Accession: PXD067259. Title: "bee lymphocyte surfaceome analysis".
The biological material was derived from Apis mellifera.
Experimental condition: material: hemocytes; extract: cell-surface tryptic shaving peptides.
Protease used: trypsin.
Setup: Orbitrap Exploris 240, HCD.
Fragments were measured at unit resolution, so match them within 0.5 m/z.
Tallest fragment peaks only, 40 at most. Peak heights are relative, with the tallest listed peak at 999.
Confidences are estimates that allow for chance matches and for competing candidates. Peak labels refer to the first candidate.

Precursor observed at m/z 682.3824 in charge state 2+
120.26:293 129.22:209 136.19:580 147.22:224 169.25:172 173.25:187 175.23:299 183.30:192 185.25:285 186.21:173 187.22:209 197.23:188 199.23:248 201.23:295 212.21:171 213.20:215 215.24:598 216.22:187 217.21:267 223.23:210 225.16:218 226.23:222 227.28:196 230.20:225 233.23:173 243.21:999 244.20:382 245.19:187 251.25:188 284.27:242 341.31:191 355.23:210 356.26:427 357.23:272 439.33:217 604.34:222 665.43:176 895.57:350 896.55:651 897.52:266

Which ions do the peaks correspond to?
129.22	y1-H2O
147.22	y1
215.24	a2
225.16	b2-H2O
243.21	b2
284.27	y2
355.23	y3
356.26	b3
895.57	y8
896.55	b8
897.52	b8 isotope

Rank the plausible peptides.
  ELLLPQSDLAHK (confident)

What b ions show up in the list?
b2, b3 and b8.